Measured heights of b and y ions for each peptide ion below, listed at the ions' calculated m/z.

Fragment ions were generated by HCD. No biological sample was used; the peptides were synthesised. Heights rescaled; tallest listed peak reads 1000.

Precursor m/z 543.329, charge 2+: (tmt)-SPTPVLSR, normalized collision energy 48
175.119/1000 "y_1"
262.151/190 "y_2"
286.182/20 "y_5^2"
317.202/740 "b_1"
375.235/110 "y_3"
474.303/40 "y_4"
515.303/780 "b_3"
571.356/200 "y_5"
612.355/20 "b_4"
672.404/20 "y_6"
711.424/150 "b_5"
769.457/150 "y_7"
824.508/20 "b_6"

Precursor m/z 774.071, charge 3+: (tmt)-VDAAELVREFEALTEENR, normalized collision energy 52
175.119/840 "y_1"
289.162/620 "y_2"
329.239/310 "b_1"
418.204/190 "y_3"
444.266/870 "b_2"
515.303/600 "b_3"
542.322/50 "b_8^2"
547.247/60 "y_4"
586.340/720 "b_4"
606.843/50 "b_9^2"
648.295/80 "y_5"
680.377/40 "b_10^2"
715.382/1000 "b_5"
744.898/210 "b_11^2"
761.379/60 "y_6"
780.417/60 "b_12^2"
828.466/360 "b_6"
832.416/110 "y_7"
903.455/30 "y_15^2"
927.535/80 "b_7"
961.458/40 "y_8"
1108.527/50 "y_9"
1237.570/50 "y_10"

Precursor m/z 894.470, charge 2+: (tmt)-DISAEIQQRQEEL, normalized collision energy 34
132.102/25 "y_1"
261.145/12 "y_2"
345.197/1000 "b_1"
458.281/259 "b_2"
545.313/210 "b_3"
616.350/222 "b_4"
635.851/148 "b_9^2"
674.347/74 "y_5"
699.881/25 "b_10^2"
745.393/617 "b_5"
764.402/161 "b_11^2"
802.405/49 "y_6"
828.923/161 "b_12^2"
858.477/271 "b_6"
930.464/99 "y_7"
986.536/161 "b_7"
1043.548/173 "y_8"
1114.594/62 "b_8"
1172.591/62 "y_9"
1243.628/74 "y_10"
1330.660/198 "y_11"
1443.744/161 "y_12"

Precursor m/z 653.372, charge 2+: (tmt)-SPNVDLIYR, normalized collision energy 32
175.119/260 "y_1"
317.202/400 "b_1"
338.182/50 "y_2"
451.266/30 "y_3"
495.274/30 "y_8^2"
528.298/70 "b_3"
564.350/830 "y_4"
627.366/60 "b_4"
679.377/60 "y_5"
742.393/1000 "b_5"
778.446/40 "y_6"
855.477/420 "b_6"
892.489/50 "y_7"
968.561/290 "b_7"
989.541/700 "y_8"
1131.625/140 "b_8"

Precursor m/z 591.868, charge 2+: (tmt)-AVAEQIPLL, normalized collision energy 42
132.102/30 "y_1"
245.186/220 "y_2"
301.207/280 "b_1"
342.239/240 "y_3"
400.276/400 "b_2"
471.313/450 "b_3"
600.355/880 "b_4"
728.414/1000 "b_5"
841.498/100 "b_6"

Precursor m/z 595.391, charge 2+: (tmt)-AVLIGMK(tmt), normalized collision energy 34
301.207/620 "b_1"
376.276/360 "y_1"
400.276/690 "b_2"
507.316/110 "y_2"
513.360/770 "b_3"
564.338/1000 "y_3"
626.444/480 "b_4"
677.422/540 "y_4"
683.465/170 "b_5"
790.506/490 "y_5"
814.506/140 "b_6"
889.574/320 "y_6"

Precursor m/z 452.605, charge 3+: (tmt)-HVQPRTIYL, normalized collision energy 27
132.102/200 "y_1"
233.652/10 "b_2^2"
295.165/100 "y_2"
297.682/130 "b_3^2"
367.229/130 "b_1"
424.259/30 "b_5^2"
466.298/110 "b_2"
474.782/120 "b_6^2"
531.325/1000 "b_7^2"
594.356/20 "b_3"
612.856/820 "b_8^2"
762.451/190 "y_6"
890.509/10 "y_7"

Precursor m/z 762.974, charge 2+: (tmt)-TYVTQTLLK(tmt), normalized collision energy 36
331.218/660 "b_1"
376.276/1000 "y_1"
489.360/570 "y_2"
494.281/830 "b_2"
593.350/730 "b_3"
602.444/400 "y_3"
694.397/370 "b_4"
703.492/490 "y_4"
822.456/370 "b_5"
831.550/280 "y_5"
923.504/450 "b_6"
932.598/700 "y_6"
1031.666/260 "y_7"
1036.588/370 "b_7"
1149.672/300 "b_8"
1194.729/310 "y_8"

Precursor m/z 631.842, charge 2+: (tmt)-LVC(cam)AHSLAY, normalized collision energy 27
182.081/20 "y_1"
253.118/60 "y_2"
343.254/20 "b_1"
405.728/400 "b_5^2"
442.323/30 "b_2"
449.244/1000 "b_6^2"
453.234/10 "y_4"
505.786/540 "b_7^2"
541.305/980 "b_8^2"
590.293/30 "y_5"
602.353/60 "b_3"
673.390/240 "b_4"
810.449/140 "b_5"
897.481/50 "b_6"
1010.565/10 "b_7"

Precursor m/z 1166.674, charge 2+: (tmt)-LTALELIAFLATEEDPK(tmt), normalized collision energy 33
343.254/80 "b_1"
376.276/70 "y_1"
444.302/60 "b_2"
473.328/1000 "y_2"
515.339/80 "b_3"
588.355/30 "y_3"
628.423/110 "b_4"
717.398/20 "y_4"
757.466/260 "b_5"
846.441/20 "y_5"
870.550/270 "b_6"
947.488/40 "y_6"
983.634/220 "b_7"
1018.525/70 "y_7"
1054.671/190 "b_8"
1131.609/50 "y_8"
1201.739/100 "b_9"
1278.678/70 "y_9"
1314.823/60 "b_10"
1349.715/80 "y_10"
1385.861/40 "b_11"
1462.799/30 "y_11"
1486.908/10 "b_12"
1575.883/10 "y_12"
1704.926/10 "y_13"
1860.020/50 "b_15"

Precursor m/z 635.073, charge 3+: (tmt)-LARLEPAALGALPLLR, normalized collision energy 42
175.119/1000 "y_1"
249.674/70 "y_4^2"
285.700/470 "b_3^2"
288.203/100 "y_2"
342.242/90 "b_4^2"
343.254/140 "b_1"
401.287/70 "y_3"
406.763/660 "b_5^2"
414.291/110 "b_2"
455.290/150 "b_6^2"
490.808/260 "b_7^2"
498.340/510 "y_4"
526.327/350 "b_8^2"
570.393/30 "b_3"
582.869/190 "b_9^2"
610.872/40 "y_12^2"
611.379/840 "b_10^2"
646.898/830 "b_11^2"
682.461/100 "y_6"
683.477/40 "b_4"
703.440/250 "b_12^2"
739.482/490 "y_7"
751.966/10 "b_13^2"
780.983/20 "y_15^2"
808.508/20 "b_14^2"
812.519/40 "b_5"
852.567/180 "y_8"
865.051/30 "b_15^2"
923.604/120 "y_9"
980.609/40 "b_7"
994.641/70 "y_10"
1051.646/50 "b_8"
1091.693/290 "y_11"
1220.736/40 "y_12"
1221.752/60 "b_10"
1292.789/50 "b_11"
1405.873/20 "b_12"

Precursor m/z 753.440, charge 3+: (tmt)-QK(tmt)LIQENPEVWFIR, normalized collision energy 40
120.081/170 "immonium F"
175.119/760 "y_1"
288.203/130 "y_2"
358.247/660 "b_2^2"
414.789/1000 "b_3^2"
435.271/150 "y_3"
471.331/610 "b_4^2"
473.761/20 "y_7^2"
535.360/580 "b_5^2"
599.882/500 "b_6^2"
621.351/260 "y_4"
656.903/860 "b_7^2"
705.429/100 "b_8^2"
715.487/150 "b_2"
720.419/460 "y_5"
769.951/550 "b_9^2"
819.485/130 "b_10^2"
828.571/210 "b_3"
849.462/170 "y_6"
941.655/160 "b_4"
946.515/750 "y_7"
951.046/70 "y_13^2"
1042.601/120 "b_13^2"
1060.557/350 "y_8"
1069.713/100 "b_5"
1189.600/290 "y_9"
1198.756/80 "b_6"
1312.799/140 "b_7"
1317.659/300 "y_10"
1430.743/150 "y_11"
1543.827/90 "y_12"

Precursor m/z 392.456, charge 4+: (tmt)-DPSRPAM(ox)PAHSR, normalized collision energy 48
175.119/400 "y_1"
200.109/90 "y_3^2"
262.151/360 "y_2"
284.154/20 "y_5^2"
343.195/370 "b_4^2"
345.197/1000 "b_1"
391.722/120 "b_5^2"
399.210/280 "y_3"
427.240/400 "b_6^2"
442.250/50 "b_2"
470.247/140 "y_4"
529.282/110 "b_3"
567.300/100 "y_5"
853.473/10 "b_6"